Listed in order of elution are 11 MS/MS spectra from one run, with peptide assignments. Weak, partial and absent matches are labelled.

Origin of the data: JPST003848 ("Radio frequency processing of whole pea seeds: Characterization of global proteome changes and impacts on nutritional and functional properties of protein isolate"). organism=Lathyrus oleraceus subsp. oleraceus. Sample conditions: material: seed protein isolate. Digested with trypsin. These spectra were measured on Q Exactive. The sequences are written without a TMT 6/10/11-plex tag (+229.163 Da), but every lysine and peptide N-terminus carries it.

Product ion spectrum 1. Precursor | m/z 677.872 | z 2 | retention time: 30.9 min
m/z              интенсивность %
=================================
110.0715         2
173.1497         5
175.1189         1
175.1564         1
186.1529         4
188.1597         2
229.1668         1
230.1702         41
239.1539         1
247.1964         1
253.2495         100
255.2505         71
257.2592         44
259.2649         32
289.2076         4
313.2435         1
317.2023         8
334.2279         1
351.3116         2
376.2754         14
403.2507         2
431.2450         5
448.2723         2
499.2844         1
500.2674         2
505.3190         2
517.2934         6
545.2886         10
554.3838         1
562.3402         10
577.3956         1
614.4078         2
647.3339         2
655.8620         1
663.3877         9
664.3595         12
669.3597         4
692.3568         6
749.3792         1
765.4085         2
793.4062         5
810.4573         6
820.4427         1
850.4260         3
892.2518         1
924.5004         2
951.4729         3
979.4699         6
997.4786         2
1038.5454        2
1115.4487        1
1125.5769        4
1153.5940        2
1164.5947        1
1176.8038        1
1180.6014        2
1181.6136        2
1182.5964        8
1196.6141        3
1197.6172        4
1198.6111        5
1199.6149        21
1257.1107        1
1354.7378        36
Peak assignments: 376.2754 y1, 505.3190 y2, 562.3402 y3, 663.3877 y4, 810.4573 y5, 924.5004 y6, 1038.5454 y7, 317.2023 b1, 431.2450 b2, 545.2886 b3, 692.3568 b4, 793.4062 b5, 850.4260 b6, 979.4699 b7, 289.2076 a1, 403.2507 a2, 517.2934 a3, 664.3595 a4, 765.4085 a5, 951.4729 a7, 669.3597 prec-NH3^2+, 1354.7378 prec, 230.1702 cleaved tag
First choice: SNNFTGEK - high
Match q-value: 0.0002
Order not shown by the fragments: none

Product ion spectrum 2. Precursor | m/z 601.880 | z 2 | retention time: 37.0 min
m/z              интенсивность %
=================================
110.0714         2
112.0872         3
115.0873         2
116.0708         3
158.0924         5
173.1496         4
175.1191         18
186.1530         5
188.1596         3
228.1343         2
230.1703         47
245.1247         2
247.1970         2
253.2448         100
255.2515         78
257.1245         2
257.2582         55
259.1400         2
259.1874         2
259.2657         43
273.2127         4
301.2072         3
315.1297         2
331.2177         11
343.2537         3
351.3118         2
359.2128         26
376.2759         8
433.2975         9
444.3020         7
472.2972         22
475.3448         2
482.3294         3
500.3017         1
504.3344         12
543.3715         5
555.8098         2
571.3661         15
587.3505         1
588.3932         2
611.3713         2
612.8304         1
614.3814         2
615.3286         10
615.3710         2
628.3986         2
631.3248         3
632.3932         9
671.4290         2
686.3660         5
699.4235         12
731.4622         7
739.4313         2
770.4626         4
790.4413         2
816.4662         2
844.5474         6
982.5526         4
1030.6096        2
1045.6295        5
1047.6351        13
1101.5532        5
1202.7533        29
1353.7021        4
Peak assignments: 376.2759 y1, 433.2975 y2, 504.3344 y3, 632.3932 y4, 731.4622 y5, 844.5474 y6, 359.2128 b1, 472.2972 b2, 571.3661 b3, 699.4235 b4, 770.4626 b5, 614.3814 y4-H2O, 615.3710 y4-NH3, 331.2177 a1, 444.3020 a2, 543.3715 a3, 671.4290 a4, 1202.7533 prec, 257.1245 internal QAG, 230.1703 cleaved tag
First choice: ELVQAGK - high
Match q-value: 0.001
Order not shown by the fragments: none

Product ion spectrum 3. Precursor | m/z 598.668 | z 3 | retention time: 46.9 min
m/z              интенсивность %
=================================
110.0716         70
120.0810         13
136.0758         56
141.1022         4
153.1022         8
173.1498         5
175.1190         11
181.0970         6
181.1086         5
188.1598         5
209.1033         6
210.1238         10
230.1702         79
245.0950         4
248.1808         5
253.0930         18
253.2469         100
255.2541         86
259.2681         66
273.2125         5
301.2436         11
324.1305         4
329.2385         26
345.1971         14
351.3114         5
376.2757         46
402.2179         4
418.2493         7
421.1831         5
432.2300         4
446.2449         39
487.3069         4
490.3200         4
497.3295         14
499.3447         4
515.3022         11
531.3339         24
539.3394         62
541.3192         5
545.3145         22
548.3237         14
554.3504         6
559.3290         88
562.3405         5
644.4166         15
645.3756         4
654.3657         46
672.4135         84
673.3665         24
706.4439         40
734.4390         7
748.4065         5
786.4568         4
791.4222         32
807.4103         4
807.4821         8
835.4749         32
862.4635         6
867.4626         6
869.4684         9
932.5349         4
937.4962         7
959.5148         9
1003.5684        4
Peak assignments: 376.2757 y1, 539.3394 y2, 654.3657 y3, 791.4222 y4, 862.4635 y5, 959.5148 y6, 345.1971 b1, 446.2449 b2, 559.3290 b3, 672.4135 b4, 835.4749 b5, 932.5349 b6, 1003.5684 b7, 541.3192 b3-H2O, 418.2493 a2, 531.3339 a3, 644.4166 a4, 807.4821 a5, 181.1086 internal AH-CO, 209.1033 internal AH, 253.0930 internal HD, 324.1305 internal AHD, 421.1831 internal PAHD, 110.0716 imm(H), 136.0758 imm(Y), 230.1702 cleaved tag
First choice: DTLLYPAHDYK - high
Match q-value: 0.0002
Order not shown by the fragments: none

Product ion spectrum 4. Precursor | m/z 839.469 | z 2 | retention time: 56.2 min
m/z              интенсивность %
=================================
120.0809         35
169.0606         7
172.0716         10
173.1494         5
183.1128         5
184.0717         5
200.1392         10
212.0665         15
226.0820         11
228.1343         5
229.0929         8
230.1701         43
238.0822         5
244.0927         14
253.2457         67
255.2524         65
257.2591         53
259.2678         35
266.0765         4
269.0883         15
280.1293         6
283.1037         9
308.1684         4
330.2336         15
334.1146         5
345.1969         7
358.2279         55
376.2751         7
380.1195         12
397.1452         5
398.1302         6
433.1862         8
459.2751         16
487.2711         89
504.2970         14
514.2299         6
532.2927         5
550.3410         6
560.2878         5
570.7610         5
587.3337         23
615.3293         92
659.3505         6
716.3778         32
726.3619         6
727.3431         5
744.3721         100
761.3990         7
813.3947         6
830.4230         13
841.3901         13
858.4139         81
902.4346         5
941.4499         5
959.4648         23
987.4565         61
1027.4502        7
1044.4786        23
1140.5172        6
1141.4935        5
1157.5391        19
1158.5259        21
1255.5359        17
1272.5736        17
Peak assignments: 376.2751 y1, 550.3410 y3, 345.1969 b1, 560.2878 b3, 659.3505 b4, 902.4346 b6, 532.2927 a3, 230.1701 cleaved tag
First choice: DNTVNELLSSK - fairly high
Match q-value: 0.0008
Order not shown by the fragments: N2-T3, N5-E6

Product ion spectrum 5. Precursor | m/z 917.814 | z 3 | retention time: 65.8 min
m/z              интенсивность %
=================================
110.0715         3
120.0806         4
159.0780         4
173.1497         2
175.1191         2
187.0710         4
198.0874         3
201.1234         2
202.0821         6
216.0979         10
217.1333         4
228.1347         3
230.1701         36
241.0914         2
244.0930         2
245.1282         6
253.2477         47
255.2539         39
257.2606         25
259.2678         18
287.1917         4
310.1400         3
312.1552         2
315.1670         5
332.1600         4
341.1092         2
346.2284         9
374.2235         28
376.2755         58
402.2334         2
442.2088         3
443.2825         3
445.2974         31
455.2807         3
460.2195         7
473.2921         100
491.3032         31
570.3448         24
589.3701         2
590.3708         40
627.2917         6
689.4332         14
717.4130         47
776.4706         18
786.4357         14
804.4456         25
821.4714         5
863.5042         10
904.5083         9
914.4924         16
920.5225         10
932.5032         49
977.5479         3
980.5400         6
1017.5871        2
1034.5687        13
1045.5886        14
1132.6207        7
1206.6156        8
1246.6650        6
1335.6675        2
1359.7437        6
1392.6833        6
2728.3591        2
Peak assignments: 376.2755 y1, 491.3032 y2, 590.3708 y3, 689.4332 y4, 776.4706 y5, 863.5042 y6, 920.5225 y7, 977.5479 y8, 1034.5687 y9, 1206.6156 y11, 1335.6675 y12, 1392.6833 y13, 287.1917 b1, 374.2235 b2, 473.2921 b3, 570.3448 b4, 717.4130 b5, 804.4456 b6, 932.5032 b7, 1045.5886 b8, 1132.6207 b9, 1246.6650 b10, 1359.7437 b11, 455.2807 b3-H2O, 786.4357 b6-H2O, 914.4924 b7-H2O, 346.2284 a2, 445.2974 a3, 904.5083 a7, 1017.5871 a8, 159.0780 internal GE-CO, 187.0710 internal GE, 198.0874 internal SQ-H2O, 201.1234 internal IS, 202.0821 internal SN, 216.0979 internal SQ, 217.1333 internal PF-CO, 228.1347 internal NL, 244.0930 internal GEG, 245.1282 internal PF, 315.1670 internal ISN, 332.1600 internal PFS, 460.2195 internal PFSQ, 120.0806 imm(F), 230.1701 cleaved tag
First choice: GSVPFSQISNLGEGDGGGSSVVDK - high
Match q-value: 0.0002
Order not shown by the fragments: G14-D15

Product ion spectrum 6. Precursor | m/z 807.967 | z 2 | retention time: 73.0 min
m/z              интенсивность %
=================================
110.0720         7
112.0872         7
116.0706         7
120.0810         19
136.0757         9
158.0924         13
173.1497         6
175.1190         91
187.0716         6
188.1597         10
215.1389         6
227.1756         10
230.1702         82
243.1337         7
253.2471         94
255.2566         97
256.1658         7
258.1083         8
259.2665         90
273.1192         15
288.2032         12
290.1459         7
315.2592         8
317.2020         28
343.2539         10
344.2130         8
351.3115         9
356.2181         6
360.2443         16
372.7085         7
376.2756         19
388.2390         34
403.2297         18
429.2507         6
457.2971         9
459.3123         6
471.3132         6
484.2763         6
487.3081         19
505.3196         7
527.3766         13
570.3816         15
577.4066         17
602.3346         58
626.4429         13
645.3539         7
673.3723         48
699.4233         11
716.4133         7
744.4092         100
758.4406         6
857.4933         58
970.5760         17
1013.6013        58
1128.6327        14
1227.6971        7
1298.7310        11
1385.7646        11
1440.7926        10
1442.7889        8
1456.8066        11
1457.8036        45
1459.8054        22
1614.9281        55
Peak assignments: 175.1190 y1, 290.1459 y2, 403.2297 y3, 645.3539 y5, 758.4406 y6, 1013.6013 y9, 1128.6327 y10, 1227.6971 y11, 1298.7310 y12, 317.2020 b1, 388.2390 b2, 487.3081 b3, 602.3346 b4, 673.3723 b5, 744.4092 b6, 857.4933 b7, 970.5760 b8, 158.0924 y1-NH3, 273.1192 y2-NH3, 360.2443 a2, 459.3123 a3, 716.4133 a6, 1614.9281 prec, 187.0716 internal DA, 215.1389 internal LE-CO, 227.1756 internal IL, 243.1337 internal LE, 256.1658 internal AAI, 258.1083 internal DAA, 356.2181 internal LLE, 112.0872 imm(R-NH3), 230.1702 cleaved tag
First choice: SAVDAAILLEIDR - high
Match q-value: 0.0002
Order not shown by the fragments: L9-E10

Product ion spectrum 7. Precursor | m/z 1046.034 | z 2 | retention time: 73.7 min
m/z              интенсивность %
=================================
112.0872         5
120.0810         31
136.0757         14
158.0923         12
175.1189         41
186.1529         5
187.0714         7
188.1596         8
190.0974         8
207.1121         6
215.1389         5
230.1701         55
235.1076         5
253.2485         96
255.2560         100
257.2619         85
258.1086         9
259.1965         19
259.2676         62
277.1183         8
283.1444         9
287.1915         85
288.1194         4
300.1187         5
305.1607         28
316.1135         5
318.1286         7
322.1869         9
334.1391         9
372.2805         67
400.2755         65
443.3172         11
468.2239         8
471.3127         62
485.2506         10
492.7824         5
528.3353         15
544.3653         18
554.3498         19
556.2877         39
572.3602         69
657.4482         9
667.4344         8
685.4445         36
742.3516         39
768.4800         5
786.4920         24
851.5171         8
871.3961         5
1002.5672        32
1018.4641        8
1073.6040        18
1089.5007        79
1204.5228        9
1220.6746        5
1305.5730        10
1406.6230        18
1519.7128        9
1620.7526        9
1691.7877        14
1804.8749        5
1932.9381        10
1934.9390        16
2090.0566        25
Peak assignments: 175.1189 y1, 322.1869 y2, 485.2506 y3, 556.2877 y4, 742.3516 y6, 871.3961 y7, 1018.4641 y8, 1089.5007 y9, 1204.5228 y10, 1305.5730 y11, 1406.6230 y12, 1519.7128 y13, 1620.7526 y14, 1691.7877 y15, 1804.8749 y16, 287.1915 b1, 400.2755 b2, 471.3127 b3, 572.3602 b4, 685.4445 b5, 786.4920 b6, 1002.5672 b8, 1073.6040 b9, 1220.6746 b10, 158.0923 y1-NH3, 305.1607 y2-NH3, 468.2239 y3-NH3, 554.3498 b4-H2O, 667.4344 b5-H2O, 768.4800 b6-H2O, 259.1965 a1, 372.2805 a2, 443.3172 a3, 544.3653 a4, 657.4482 a5, 187.0714 internal DA, 207.1121 internal AY-CO, 215.1389 internal TI, 235.1076 internal AY, 258.1086 internal GEA, 277.1183 internal FE, 288.1194 internal TDA, 300.1187 internal TTD-H2O, 316.1135 internal EGE, 318.1286 internal TTD, 334.1391 internal DAF, 112.0872 imm(R-NH3), 120.0810 imm(F), 136.0757 imm(Y), 230.1701 cleaved tag
First choice: GIATITTDAFEGEAYFR - high
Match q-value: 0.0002
Order not shown by the fragments: G12-E13

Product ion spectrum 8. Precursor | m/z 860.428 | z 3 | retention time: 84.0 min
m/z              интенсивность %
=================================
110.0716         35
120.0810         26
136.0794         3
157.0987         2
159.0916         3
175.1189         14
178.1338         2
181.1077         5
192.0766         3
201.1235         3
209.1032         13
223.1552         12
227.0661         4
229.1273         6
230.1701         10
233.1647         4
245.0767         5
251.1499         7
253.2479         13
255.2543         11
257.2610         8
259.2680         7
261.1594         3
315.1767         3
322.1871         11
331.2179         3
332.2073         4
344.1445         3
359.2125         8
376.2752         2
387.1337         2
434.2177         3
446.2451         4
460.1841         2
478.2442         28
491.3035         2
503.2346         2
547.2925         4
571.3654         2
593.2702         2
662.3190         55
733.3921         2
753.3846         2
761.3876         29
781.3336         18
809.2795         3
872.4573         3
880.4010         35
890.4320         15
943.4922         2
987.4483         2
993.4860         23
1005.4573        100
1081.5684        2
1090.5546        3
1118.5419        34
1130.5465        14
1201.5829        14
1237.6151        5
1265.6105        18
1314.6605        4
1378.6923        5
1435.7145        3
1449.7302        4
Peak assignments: 175.1189 y1, 478.2442 y4, 593.2702 y5, 781.3336 y7, 880.4010 y8, 993.4860 y9, 1130.5465 y10, 1201.5829 y11, 1314.6605 y12, 359.2125 b1, 446.2451 b2, 547.2925 b3, 662.3190 b4, 761.3876 b5, 890.4320 b6, 1005.4573 b7, 1118.5419 b8, 1265.6105 b9, 1378.6923 b10, 1449.7302 b11, 229.1273 y2-NH3, 987.4483 b7-H2O, 331.2179 a1, 733.3921 a5, 1237.6151 a9, 157.0987 internal VG, 181.1077 internal AH-CO, 209.1032 internal AH, 223.1552 internal HI-CO, 227.0661 internal ED-H2O, 233.1647 internal LF-CO, 245.0767 internal ED, 251.1499 internal HI, 261.1594 internal LF, 322.1871 internal IAH, 344.1445 internal DVE, 110.0716 imm(H), 120.0810 imm(F), 230.1701 cleaved tag
First choice: ESTDVEDLFIAHIVGMDTMAR - high
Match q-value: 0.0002
Order not shown by the fragments: G15-M16, T18-A20

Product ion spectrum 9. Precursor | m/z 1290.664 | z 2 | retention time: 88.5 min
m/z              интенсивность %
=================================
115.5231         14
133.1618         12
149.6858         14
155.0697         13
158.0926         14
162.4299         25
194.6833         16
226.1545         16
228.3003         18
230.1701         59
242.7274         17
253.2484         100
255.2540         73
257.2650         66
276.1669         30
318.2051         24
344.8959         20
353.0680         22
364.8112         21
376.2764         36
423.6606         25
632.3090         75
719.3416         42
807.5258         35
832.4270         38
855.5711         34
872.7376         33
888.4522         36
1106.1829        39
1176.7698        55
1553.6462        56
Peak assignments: 276.1669 y2, 632.3090 b4, 719.3416 b5, 832.4270 b6, 158.0926 y1-NH3, 230.1701 cleaved tag
First choice: TDADSIIVMDAFALPVEGTETR - low

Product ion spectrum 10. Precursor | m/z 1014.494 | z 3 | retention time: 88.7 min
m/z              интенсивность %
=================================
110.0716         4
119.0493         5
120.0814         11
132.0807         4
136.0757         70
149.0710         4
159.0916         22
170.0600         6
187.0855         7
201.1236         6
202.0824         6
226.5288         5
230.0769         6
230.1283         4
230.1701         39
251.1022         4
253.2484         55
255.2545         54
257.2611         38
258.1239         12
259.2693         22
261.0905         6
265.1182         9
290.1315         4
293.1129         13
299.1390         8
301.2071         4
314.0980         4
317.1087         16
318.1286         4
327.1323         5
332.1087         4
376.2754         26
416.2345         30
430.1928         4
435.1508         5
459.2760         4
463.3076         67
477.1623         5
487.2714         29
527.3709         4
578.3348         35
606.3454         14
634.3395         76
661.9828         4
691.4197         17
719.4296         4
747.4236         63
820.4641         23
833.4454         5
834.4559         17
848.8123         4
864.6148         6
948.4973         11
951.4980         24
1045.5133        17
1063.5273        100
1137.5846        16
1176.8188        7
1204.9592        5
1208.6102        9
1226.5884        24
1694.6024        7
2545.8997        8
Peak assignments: 376.2754 y1, 463.3076 y2, 578.3348 y3, 691.4197 y4, 820.4641 y5, 951.4980 y6, 1137.5846 y7, 1208.6102 y8, 301.2071 b1, 416.2345 b2, 487.2714 b3, 634.3395 b4, 747.4236 b5, 834.4559 b6, 948.4973 b7, 1063.5273 b8, 1226.5884 b9, 1045.5133 b8-H2O, 459.2760 a3, 606.3454 a4, 719.4296 a5, 201.1236 internal LS, 202.0824 internal SN, 230.0769 internal ND, 230.1283 internal AW-CO, 258.1239 internal AW, 261.0905 internal ME, 265.1182 internal YE-CO, 290.1315 internal WM-CO, 293.1129 internal YE, 299.1390 internal YY-CO, 314.0980 internal ESD-H2O, 317.1087 internal SND, 318.1286 internal WM, 327.1323 internal YY, 332.1087 internal ESD, 430.1928 internal LSND, 120.0814 imm(F), 136.0757 imm(Y), 159.0916 imm(W), 230.1701 cleaved tag
First choice: ADAFLSNDYYESDIAWMELDSK - high
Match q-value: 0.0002
Order not shown by the fragments: Y10-I14

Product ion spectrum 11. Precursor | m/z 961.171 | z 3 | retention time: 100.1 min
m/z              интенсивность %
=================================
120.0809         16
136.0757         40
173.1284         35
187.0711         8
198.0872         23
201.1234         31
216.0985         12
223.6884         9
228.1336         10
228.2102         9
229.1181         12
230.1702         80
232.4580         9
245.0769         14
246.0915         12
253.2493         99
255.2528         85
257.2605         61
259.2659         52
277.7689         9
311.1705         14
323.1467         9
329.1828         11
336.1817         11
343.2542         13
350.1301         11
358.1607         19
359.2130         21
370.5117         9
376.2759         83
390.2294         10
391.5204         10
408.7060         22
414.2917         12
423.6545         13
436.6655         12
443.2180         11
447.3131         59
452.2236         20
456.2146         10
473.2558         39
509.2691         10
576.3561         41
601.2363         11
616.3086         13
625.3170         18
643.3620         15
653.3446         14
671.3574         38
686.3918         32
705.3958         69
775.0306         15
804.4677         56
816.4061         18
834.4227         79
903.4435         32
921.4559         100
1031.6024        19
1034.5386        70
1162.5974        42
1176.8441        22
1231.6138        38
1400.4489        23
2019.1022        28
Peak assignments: 376.2759 y1, 447.3131 y2, 576.3561 y3, 705.3958 y4, 804.4677 y5, 1031.6024 y7, 359.2130 b1, 473.2558 b2, 671.3574 b4, 834.4227 b5, 921.4559 b6, 1034.5386 b7, 1162.5974 b8, 653.3446 b4-H2O, 816.4061 b5-H2O, 903.4435 b6-H2O, 1231.6138 b9-H2O, 643.3620 a4, 173.1284 internal SL-CO, 198.0872 internal QS-H2O, 201.1234 internal SL, 216.0985 internal QS, 228.1336 internal NI, 229.1181 internal DI, 245.0769 internal ED, 246.0915 internal MN, 311.1705 internal SLQ-H2O, 329.1828 internal SLQ, 358.1607 internal IED, 136.0757 imm(Y), 230.1702 cleaved tag
First choice: ENPTYSLQSIEDIMNIVEEAK - high
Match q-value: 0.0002
Order not shown by the fragments: P3-T4, S9-M14, N15-I16